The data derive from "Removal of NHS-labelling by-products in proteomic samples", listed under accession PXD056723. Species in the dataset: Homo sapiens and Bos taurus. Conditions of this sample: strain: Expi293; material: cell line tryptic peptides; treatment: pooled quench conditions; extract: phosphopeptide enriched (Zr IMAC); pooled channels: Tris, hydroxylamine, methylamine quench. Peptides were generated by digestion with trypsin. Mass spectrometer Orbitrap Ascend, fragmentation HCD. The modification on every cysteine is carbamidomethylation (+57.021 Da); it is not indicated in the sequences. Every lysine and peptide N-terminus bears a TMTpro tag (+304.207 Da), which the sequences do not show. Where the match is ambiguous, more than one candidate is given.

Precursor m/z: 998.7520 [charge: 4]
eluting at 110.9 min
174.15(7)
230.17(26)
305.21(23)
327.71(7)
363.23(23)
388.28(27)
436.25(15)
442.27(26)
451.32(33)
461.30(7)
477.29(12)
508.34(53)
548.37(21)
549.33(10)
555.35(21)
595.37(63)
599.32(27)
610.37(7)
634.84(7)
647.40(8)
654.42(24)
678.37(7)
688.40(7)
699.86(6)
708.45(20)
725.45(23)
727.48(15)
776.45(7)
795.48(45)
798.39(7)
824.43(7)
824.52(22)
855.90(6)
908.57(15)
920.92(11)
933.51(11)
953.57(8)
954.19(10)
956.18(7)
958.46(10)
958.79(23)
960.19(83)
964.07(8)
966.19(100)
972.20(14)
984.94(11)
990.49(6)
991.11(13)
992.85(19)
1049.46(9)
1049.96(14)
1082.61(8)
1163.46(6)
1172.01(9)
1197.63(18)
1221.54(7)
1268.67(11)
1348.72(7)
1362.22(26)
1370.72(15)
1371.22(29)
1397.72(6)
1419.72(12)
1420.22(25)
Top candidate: HLVAVEEDAES(+79.97)EDEEEEDVKLLSISGK
Estimated probability: 99%
Also possible: nothing close
Modifications: phosphorylation on S11
Formula: C150[13C]21H279N34[15N]6O65P
Explained intensity: 49%
Backbone bonds with an ion: 17 of 26
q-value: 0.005
Observed mass: 3990.979 Da
Peptide ends: one end was not made by the enzyme
Peak labels:
595.37 y3
508.34 y2
795.48 y5
451.32 y1
599.32 b8^2+
442.27 b1
654.42 b3
363.23 b4^2+
725.45 b4
305.21 cleaved tag
824.52 b5
555.35 b2
708.45 y4
1197.63 b8
908.57 y6
727.48 y8^2+
1049.96 b16-H3PO4^2+ 13C
991.11 b20^3+
477.29 b6^2+
1268.67 b9
984.94 b15-H3PO4^2+
1049.46 b16-H3PO4^2+
953.57 b6
647.40 internal DVK
1082.61 b7
798.39 b12-H3PO4^2+
327.71 b3^2+
634.84 b9^2+
855.90 b13-H3PO4^2+